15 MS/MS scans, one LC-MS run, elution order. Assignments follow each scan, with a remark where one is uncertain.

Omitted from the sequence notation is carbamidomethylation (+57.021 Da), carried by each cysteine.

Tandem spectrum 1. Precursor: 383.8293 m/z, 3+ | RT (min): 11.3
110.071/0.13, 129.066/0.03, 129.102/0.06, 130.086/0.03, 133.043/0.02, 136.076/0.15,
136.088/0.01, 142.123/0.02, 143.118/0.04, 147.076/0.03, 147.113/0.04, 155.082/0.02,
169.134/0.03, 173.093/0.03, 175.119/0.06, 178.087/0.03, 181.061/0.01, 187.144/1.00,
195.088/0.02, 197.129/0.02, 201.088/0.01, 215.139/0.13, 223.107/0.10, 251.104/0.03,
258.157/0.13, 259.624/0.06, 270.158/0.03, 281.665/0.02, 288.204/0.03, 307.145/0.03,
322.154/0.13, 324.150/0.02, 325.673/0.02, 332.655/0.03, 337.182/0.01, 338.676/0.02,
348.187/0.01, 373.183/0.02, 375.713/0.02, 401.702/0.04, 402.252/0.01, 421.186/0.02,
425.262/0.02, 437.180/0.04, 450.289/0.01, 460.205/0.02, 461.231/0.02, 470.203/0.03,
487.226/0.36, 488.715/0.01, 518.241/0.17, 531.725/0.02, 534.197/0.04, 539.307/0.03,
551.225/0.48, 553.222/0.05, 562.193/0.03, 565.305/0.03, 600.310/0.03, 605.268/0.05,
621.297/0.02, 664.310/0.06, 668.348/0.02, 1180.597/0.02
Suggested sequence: SSCGHSWSGGK
Estimated probability: 90%
Other contenders: none found
Theoretical neutral mass: 1148.4669 Da | Protein: Filaggrin-2 (FLG2, Q5D862) | Position in protein: 184-194 | Measured neutral mass: 1148.466 Da | Order not shown by the fragments: S2-H5, S6-W7, S8-G10
Annotation: y1 (147.113) | y4 (348.187) | y6 (621.297) | y10^2 (531.725) | y1-18 (129.102) | y1-17 (130.086) | a2 (147.076) | imm H (110.071) | imm C(cam) (133.043)

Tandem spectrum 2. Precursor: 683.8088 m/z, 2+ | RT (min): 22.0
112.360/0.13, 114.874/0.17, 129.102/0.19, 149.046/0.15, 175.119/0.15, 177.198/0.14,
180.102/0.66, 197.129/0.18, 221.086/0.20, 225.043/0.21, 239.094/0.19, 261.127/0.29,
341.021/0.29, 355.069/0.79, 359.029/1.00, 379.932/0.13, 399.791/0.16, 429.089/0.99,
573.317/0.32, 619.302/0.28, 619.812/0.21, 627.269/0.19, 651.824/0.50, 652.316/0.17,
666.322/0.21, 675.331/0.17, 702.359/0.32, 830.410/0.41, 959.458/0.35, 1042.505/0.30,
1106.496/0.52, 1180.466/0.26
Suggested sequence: LM(ox)M(ox)EQENGNLR
Estimated probability: 99%
Other contenders: none found
Theoretical neutral mass: 1365.6017 Da | Protein: Collagen alpha-1(XVII) chain (COL17A1, Q9UMD9) | Position in protein: 556-566 | Measured neutral mass: 1365.603 Da | Order not shown by the fragments: N7-L10
Annotation: y1 (175.119) | y5 (573.317) | y6 (702.359) | y7 (830.410) | y8 (959.458) | y9 (1106.496) | y10^2 (627.269) | b2 (261.127) | b2-64 (197.129)

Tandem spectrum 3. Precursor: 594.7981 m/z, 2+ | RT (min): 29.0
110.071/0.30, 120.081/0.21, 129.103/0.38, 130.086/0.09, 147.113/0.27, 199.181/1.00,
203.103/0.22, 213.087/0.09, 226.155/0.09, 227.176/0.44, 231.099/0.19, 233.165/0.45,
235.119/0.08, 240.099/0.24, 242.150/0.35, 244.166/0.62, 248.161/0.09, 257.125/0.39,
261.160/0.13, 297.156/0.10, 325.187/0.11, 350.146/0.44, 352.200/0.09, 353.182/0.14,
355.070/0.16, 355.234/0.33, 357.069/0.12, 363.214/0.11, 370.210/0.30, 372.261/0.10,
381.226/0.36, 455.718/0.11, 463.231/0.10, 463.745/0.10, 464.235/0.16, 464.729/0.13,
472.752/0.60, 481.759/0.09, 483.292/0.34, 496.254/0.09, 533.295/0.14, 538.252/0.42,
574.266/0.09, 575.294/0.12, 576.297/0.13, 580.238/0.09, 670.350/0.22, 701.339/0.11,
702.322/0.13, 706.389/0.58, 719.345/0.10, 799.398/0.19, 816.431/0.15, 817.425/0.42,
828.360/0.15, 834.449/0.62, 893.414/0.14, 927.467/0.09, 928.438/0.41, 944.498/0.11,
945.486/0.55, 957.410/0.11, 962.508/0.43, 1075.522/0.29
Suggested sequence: IFEEHGDLTK
Estimated probability: 99%
Other contenders: none found
Theoretical neutral mass: 1187.5823 Da | Protein: Serpin A12 (SERPINA12, Q8IW75) | Position in protein: 331-340 | Measured neutral mass: 1187.582 Da | Order not shown by the fragments: G6-D7
Annotation: y1 (147.113) | y2 (248.161) | y5 (533.295) | y6 (670.350) | y7 (799.398) | y8 (928.438) | y8^2 (464.729) | y9 (1075.522) | y9^2 (538.252) | b2 (261.160) | b7 (828.360) | y1-18 (129.103) | y1-17 (130.086) | y8-18^2 (455.718) | a2 (233.165) | imm H (110.071) | imm F (120.081)
Probably co-isolated: ILQQIPDHPK/2 at m/z 594.84, with b2 (227.176) | y2 (244.166) | b3 (355.234) | y3 (381.226) | b4 (483.292) | y4 (496.254) | y6 (706.389) | y7 (834.449) | y8 (962.508)

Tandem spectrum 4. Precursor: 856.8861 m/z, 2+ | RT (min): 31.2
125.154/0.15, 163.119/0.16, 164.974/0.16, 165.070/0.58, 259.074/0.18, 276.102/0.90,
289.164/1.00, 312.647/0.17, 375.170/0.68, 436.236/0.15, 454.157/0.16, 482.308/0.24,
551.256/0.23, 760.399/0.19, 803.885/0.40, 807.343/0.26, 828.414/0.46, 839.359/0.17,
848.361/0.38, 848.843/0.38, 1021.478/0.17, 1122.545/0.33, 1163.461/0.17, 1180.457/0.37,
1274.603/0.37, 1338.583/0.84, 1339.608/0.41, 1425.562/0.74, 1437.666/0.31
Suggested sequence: M(ox)QVSETCTGPM(ox)LQAK
Estimated probability: 90%
Other contenders: none found
Theoretical neutral mass: 1711.7579 Da | Protein: Protein POF1B (POF1B, Q8WVV4) | Position in protein: 438-452 | Measured neutral mass: 1711.758 Da | Order not shown by the fragments: M1-Q2, S4-T6, C7-T8, G9-K15
Annotation: y7 (760.399) | y9 (1021.478) | y12 (1338.583) | y13 (1437.666) | b2 (276.102) | b3 (375.170) | y12-64 (1274.603) | b2-17 (259.074) | prec-17^2 (848.361)

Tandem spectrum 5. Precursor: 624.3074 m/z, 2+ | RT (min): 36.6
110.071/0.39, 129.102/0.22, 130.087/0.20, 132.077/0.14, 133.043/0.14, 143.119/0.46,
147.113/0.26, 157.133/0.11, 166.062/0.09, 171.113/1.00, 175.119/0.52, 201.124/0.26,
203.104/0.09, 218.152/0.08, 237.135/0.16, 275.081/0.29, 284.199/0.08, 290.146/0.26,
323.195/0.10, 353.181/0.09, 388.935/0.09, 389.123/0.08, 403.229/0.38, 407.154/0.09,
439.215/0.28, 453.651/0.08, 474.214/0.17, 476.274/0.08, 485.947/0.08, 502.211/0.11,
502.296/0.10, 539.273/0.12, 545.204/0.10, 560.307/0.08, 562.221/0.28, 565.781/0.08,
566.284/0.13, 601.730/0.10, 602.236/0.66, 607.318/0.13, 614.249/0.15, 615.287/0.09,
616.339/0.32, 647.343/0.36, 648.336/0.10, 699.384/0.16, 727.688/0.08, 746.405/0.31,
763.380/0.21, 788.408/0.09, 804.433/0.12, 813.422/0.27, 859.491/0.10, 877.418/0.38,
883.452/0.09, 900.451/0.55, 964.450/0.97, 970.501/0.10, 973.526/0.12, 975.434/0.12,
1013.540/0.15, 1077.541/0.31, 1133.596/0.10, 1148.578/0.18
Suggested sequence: NCNLVGNLSEK
Estimated probability: 90%
Other contenders: none found
Theoretical neutral mass: 1246.5976 Da | Protein: Short-chain dehydrogenase/reductase family 9C member 7 (SDR9C7, Q8NEX9) | Position in protein: 16-26 | Measured neutral mass: 1246.600 Da | Order not shown by the fragments: N1-C2, G6-N7, L8-E10
Annotation: y1 (147.113) | y4 (476.274) | y6 (647.343) | y7 (746.405) | y8 (859.491) | y9 (973.526) | b2 (275.081) | b3 (389.123) | b4 (502.211) | y1-18 (129.102) | y1-17 (130.087) | a4 (474.214) | imm C(cam) (133.043)

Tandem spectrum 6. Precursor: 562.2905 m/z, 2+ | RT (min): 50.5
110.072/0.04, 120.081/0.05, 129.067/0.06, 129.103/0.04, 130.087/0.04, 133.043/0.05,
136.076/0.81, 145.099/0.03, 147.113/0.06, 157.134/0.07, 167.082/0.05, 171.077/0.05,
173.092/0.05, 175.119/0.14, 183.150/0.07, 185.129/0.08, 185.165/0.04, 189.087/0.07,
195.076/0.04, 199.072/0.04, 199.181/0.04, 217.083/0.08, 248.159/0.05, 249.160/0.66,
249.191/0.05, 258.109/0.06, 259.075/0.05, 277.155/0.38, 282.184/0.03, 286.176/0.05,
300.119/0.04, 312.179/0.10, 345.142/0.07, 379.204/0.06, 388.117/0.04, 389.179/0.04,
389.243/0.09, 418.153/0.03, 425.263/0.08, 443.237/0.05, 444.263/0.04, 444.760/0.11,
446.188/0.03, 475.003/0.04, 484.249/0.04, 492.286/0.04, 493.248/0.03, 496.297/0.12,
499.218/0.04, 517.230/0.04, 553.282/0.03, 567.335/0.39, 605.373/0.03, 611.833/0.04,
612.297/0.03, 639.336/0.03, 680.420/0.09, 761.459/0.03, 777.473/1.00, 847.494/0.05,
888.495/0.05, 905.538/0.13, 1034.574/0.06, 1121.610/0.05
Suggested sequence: EM(ox)ELLIMTK
Estimated probability: 90%
Other contenders: none found
Theoretical neutral mass: 1122.5665 Da | Protein: Collagen alpha-1(XVII) chain (COL17A1, Q9UMD9) | Position in protein: 357-365 | Measured neutral mass: 1122.566 Da | Order not shown by the fragments: E1-M2, E3-L4
Annotation: y1 (147.113) | y2 (248.159) | y3 (379.204) | y4 (492.286) | y5 (605.373) | y7 (847.494) | y1-18 (129.103) | y1-17 (130.087) | b2-18 (259.075) | b3-18 (388.117) | prec-18^2 (553.282)

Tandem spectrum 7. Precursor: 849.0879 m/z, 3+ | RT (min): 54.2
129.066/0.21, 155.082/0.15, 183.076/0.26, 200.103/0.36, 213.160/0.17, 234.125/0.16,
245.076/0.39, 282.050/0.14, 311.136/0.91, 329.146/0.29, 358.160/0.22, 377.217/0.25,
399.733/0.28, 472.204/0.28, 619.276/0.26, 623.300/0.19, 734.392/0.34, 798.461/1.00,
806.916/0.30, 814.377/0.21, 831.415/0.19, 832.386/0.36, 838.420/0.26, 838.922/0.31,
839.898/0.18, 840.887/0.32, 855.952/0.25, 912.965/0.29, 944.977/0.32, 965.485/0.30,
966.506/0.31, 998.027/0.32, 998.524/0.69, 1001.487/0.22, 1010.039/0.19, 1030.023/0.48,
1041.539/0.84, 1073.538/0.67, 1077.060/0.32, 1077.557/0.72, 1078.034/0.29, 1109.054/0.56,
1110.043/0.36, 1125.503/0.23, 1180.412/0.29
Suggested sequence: EAQASGLNVVM(ox)LGM(ox)AGADPEQLRR
Estimated probability: 90%
Other contenders: none found
Theoretical neutral mass: 2544.2425 Da | Protein: Collagen alpha-1(VII) chain (COL7A1, Q02388) | Position in protein: 1179-1202 | Measured neutral mass: 2544.242 Da | Order not shown by the fragments: E1-Q3, G6-L7, N8-V9, V10-A15, G16-D18, P19-R24
Annotation: y6 (798.461) | y6^2 (399.733) | y9 (1041.539) | y15^2 (838.420) | y17^2 (944.977) | y19^2 (1030.023) | y20^2 (1073.538) | y21^2 (1109.054) | b3 (329.146) | y8-18 (966.506) | y19-64^2 (998.027) | y21-64^2 (1077.060) | b2-18 (183.076) | b3-18 (311.136) | internal AGA (200.103) | y15^2+i (838.922) | y19-64^2+i (998.524) | y21-64^2+i (1077.557)

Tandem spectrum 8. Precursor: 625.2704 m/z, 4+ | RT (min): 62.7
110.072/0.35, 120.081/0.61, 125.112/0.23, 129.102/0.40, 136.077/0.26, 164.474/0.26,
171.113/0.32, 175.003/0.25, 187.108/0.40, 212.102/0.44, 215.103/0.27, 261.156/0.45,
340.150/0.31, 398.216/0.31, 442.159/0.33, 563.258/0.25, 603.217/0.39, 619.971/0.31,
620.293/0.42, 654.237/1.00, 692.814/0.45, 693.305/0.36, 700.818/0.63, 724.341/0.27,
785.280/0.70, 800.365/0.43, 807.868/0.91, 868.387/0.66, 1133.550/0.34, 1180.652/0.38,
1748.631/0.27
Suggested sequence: NPDDPDMVDVFM(ox)DHLDIDHNK
Estimated probability: 90%
Other contenders: none found
Theoretical neutral mass: 2497.0526 Da | Protein: Filaggrin (FLG, P20930) | Position in protein: 47-67 | Measured neutral mass: 2497.052 Da | Order not shown by the fragments: N1-P2, P5-D6, D9-V10, F11-D18, N20-K21
Annotation: y2 (261.156) | y3 (398.216) | y11^2 (700.818) | y13^2 (807.868) | b2 (212.102) | b4 (442.159) | b6 (654.237) | b7 (785.280) | y1-18 (129.102) | internal VD-28 (187.108) | internal VD (215.103) | imm H (110.072) | imm F (120.081)

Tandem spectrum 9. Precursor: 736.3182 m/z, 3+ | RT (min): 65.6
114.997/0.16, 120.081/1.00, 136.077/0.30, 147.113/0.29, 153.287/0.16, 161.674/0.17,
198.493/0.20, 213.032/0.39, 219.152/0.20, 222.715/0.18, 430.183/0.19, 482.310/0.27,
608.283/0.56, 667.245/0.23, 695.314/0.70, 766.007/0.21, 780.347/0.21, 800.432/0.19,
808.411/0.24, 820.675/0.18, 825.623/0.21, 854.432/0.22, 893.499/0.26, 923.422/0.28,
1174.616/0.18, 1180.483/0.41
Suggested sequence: TM(ox)GM(ox)VDIFNGDADLSGMTGSR
Estimated probability: 90%
Other contenders: none found
Theoretical neutral mass: 2205.9341 Da | Protein: Serpin B3 (SERPINB3, P29508) | Position in protein: 301-321 | Measured neutral mass: 2205.933 Da | Order not shown by the fragments: T1-D6, I7-A12, G16-R21
Annotation: y6 (608.283) | y7 (695.314) | y8 (808.411) | y9 (923.422) | b6 (667.245) | imm F (120.081)

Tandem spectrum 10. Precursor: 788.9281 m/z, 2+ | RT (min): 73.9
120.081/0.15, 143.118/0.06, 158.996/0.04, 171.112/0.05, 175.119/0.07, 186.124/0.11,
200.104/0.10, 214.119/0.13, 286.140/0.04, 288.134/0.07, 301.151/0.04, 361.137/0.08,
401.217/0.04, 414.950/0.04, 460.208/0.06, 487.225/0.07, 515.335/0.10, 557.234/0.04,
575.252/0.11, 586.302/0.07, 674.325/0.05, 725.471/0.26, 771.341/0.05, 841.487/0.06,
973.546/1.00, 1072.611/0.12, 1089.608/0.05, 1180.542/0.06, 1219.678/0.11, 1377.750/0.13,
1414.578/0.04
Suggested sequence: AQGTFVPFVDGGILR
Estimated probability: 90%
Other contenders: none found
Theoretical neutral mass: 1575.8409 Da | Protein: Acid phosphatase type 7 (ACP7, Q6ZNF0) | Position in protein: 74-88 | Measured neutral mass: 1575.842 Da | Order not shown by the fragments: A1-Q2, G3-T4, P7-D10, G11-L14
Annotation: y1 (175.119) | y5 (515.335) | y9 (973.546) | y10 (1072.611) | y11 (1219.678) | y13 (1377.750) | b2 (200.104) | b5-18 (487.225) | b6-18 (586.302) | internal GI-28 (143.118) | internal GI (171.112) | imm F (120.081)

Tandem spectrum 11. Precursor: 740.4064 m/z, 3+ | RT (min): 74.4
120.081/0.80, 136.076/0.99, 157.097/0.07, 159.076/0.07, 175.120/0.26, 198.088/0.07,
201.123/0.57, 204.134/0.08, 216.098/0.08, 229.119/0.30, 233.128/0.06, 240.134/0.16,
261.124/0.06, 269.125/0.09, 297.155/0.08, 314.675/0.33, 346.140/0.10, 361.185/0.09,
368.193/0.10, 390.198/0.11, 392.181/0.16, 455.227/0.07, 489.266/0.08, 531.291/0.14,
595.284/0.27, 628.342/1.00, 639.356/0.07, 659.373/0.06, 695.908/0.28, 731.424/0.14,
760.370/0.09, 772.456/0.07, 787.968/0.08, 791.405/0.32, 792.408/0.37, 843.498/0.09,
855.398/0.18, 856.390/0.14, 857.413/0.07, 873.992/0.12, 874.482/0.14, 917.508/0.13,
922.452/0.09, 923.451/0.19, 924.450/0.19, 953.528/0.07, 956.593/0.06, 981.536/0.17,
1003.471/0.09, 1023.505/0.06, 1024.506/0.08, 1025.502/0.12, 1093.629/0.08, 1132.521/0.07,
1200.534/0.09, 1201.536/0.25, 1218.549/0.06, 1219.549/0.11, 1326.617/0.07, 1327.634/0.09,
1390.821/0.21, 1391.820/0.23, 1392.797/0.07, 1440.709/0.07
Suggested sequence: GTVGASGDLAPLSHLALGLVGEGK
Estimated probability: 99%
Other contenders: none found
Theoretical neutral mass: 2218.1957 Da | Protein: Histidine ammonia-lyase (HAL, P42357) | Position in protein: 249-272 | Measured neutral mass: 2218.197 Da | Order not shown by the fragments: G1-T2, G4-A5, G7-D8, P11-S13, H14-L15, G18-L19, G21-E22, G23-K24
Annotation: y2 (204.134) | y4 (390.198) | y5 (489.266) | y7 (659.373) | y8 (772.456) | y9 (843.498) | y11 (1093.629) | y14^2 (695.908) | y15^2 (731.424) | y16^2 (787.968) | y18^2 (873.992) | y19^2 (917.508) | y21^2 (981.536) | b2 (159.076) | b3-18 (240.134) | b4-18 (297.155) | b5-18 (368.193) | b6-18 (455.227) | internal GAS-18 (198.088) | internal GAS (216.098)
Probably co-isolated: DLYANTVLSGGTTMYPGIADR/3 at m/z 739.03, with y1 (175.120) | b2 (229.119) | y3 (361.185) | b3 (392.181) | y5 (531.291) | y6 (628.342) | y7 (791.405)

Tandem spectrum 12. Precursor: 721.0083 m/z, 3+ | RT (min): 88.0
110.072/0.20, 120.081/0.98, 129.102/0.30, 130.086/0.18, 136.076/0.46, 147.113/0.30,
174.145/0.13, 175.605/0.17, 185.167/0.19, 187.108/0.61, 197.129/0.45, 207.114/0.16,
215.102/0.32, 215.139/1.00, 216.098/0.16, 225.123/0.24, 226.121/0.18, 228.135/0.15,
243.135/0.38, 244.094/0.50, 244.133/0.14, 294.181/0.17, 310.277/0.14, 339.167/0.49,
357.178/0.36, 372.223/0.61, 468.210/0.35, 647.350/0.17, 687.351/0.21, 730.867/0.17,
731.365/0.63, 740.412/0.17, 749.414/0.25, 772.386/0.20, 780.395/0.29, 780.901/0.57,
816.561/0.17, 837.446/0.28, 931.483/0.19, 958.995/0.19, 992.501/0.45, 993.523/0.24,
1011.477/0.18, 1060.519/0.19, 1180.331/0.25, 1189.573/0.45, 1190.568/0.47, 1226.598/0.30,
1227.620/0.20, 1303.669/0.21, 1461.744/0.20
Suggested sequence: VDTDGNGYISFNELNDLFK
Estimated probability: 90%
Other contenders: none found
Theoretical neutral mass: 2160.0011 Da | Protein: Plastin-2 (LCP1, P13796) | Position in protein: 21-39 | Measured neutral mass: 2160.003 Da | Order not shown by the fragments: V1-D2, T3-N6, G7-I9, S10-F11, N12-E13, L14-L17
Annotation: y1 (147.113) | y2 (294.181) | y6 (749.414) | y8 (992.501) | y10 (1226.598) | y13^2 (780.395) | b2 (215.102) | y1-18 (129.102) | y1-17 (130.086) | a2 (187.108) | imm F (120.081) | imm Y (136.076)
Probably co-isolated: ELNELVSAIEEHFFQPQK/3 at m/z 720.03, with b3 (357.178) | y3 (372.223) | y5 (647.350) | y8 (1060.519)

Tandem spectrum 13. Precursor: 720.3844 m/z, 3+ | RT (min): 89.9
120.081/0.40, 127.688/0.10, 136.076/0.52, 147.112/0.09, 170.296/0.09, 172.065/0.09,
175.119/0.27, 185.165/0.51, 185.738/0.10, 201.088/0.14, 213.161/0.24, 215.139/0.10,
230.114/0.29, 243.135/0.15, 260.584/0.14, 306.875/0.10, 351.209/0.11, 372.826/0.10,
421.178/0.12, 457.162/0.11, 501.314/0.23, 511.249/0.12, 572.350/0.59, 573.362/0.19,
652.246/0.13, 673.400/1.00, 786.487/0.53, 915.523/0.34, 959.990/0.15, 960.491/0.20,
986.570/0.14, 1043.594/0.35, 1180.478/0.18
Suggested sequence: LVSFYLETYGAELTANVLR
Estimated probability: 99%
Other contenders: none found
Theoretical neutral mass: 2158.1310 Da | Protein: Apoptosis-associated speck-like protein containing a CARD (PYCARD, Q9ULZ3) | Position in protein: 56-74 | Measured neutral mass: 2158.131 Da | Order not shown by the fragments: L1-V2, S3-Y9, N16-L18
Annotation: y1 (175.119) | y4 (501.314) | y5 (572.350) | y6 (673.400) | y7 (786.487) | y8 (915.523) | y9 (986.570) | y10 (1043.594) | b2 (213.161) | a2 (185.165) | internal AE (201.088) | internal LT (215.139) | internal LE (243.135) | imm F (120.081) | imm Y (136.076)

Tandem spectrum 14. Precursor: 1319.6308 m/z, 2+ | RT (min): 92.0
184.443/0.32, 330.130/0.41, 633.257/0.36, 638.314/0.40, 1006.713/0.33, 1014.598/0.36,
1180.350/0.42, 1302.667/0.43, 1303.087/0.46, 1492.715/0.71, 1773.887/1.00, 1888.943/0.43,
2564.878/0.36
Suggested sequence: DDVSSFVDPALALQDAQDLYAAGEK
Estimated probability: 60%
Other contenders: none found
Measured neutral mass: 2637.247 Da
Annotation: y6 (638.314) | y14 (1492.715) | y17 (1773.887) | y18 (1888.943) | b3 (330.130) | b6-18 (633.257)

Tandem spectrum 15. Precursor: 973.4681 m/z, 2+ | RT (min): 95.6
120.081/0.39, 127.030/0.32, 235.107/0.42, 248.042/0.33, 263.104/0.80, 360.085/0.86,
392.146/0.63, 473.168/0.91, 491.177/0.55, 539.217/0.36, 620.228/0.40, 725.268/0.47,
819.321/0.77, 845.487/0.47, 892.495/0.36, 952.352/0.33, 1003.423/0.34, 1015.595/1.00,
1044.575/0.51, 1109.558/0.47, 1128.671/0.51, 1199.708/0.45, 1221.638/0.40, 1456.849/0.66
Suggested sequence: DFEFWLSEAETLLAM(ox)K
Estimated probability: 90%
Other contenders: none found
Theoretical neutral mass: 1944.9179 Da | Protein: Spectrin alpha chain, erythrocytic 1 (SPTA1, P02549) | Position in protein: 1618-1633 | Measured neutral mass: 1944.922 Da | Order not shown by the fragments: D1-F2, L6-E8, A9-K16
Annotation: y8 (892.495) | y11 (1221.638) | b2 (263.104) | b3 (392.146) | b4 (539.217) | a2 (235.107) | imm F (120.081)

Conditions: Sample organism: Homo sapiens. This study profiled chronic hand eczema patients and ran a placebo-controlled trial of dupilumab over 16 weeks. Shotgun proteomics was done on lesional skin biopsies at baseline and week 16, and on serum from patients and healthy donors. Sample details: material: skin. Digestion was done with trypsin. The instrument was Orbitrap Exploris 480, and the fragmentation method was HCD.